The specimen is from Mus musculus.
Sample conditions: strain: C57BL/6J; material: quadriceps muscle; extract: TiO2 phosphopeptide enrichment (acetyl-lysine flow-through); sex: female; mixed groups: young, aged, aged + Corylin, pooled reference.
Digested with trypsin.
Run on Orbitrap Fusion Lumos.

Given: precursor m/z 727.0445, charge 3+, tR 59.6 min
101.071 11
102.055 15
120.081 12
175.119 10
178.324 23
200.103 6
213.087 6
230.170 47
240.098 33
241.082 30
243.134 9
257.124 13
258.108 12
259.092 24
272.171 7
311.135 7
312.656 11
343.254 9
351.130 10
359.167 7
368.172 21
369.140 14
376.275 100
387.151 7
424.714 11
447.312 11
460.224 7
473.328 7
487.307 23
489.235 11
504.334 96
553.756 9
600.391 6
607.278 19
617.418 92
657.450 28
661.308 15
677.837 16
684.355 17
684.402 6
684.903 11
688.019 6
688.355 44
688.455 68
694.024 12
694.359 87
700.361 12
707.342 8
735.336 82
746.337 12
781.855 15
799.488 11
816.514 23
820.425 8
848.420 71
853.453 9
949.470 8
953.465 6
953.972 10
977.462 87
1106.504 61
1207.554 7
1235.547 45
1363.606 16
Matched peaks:
y1 +K[+229.1629]: 376.275
y2 +Q: 504.334
y3 +L: 617.418
y4 +A: 688.455
y5 +Q: 816.514
b2 +[+229.1629]-C[+45.9877]K[+100.0160]: 607.278
b3 +Q: 735.336
b3²⁺: 368.172
b4 +L: 848.420
b4²⁺: 424.714
b5 +E: 977.462
b5²⁺: 489.235
b6 +E: 1106.504
b6²⁺: 553.756
b7 +E: 1235.547
b8 +Q: 1363.606
b9²⁺ +Q: 746.337
b10²⁺ +A: 781.855
y2-NH3: 487.307
y3-NH3: 600.391
y5-NH3: 799.488
b3-H2O²⁺: 359.167
a3: 707.342
a4: 820.425
a5: 949.470
a7: 1207.554
int. QA: 200.103
int. EQ-H2O: 240.098
int. EE-H2O: 241.082
int. LE: 243.134
int. QQ: 257.124
int. EQ: 258.108
int. EE: 259.092
int. EEQ-H2O: 369.140
int. EEQ: 387.151
immonium Q: 101.071
immonium E: 102.055
whole tag: 230.170
Leading candidate: [+229.1629]-C[+45.9877]K[+100.0160]QLEEEQQALQK[+229.1629] - very likely
Modified residues: a TMT 6/10/11-plex tag on the N-terminus, methylthio (MMTS) blocking on C1, succinylation on K2 and a TMT 6/10/11-plex tag on K13
Elemental formula: C86[13C]8H157N21[15N]2O31S2
Theoretical neutral mass: 2178.1066 Da
Precursor error: +2.3 ppm
Matched intensity: 74%
Cleavages seen: 11 of 12
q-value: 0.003
Protein match: Tropomyosin beta chain (Tpm2, P58774)
Position in protein: 36-48
Precursor neutral mass: 2178.112 Da
Order not fixed by the main ion series: C1-K2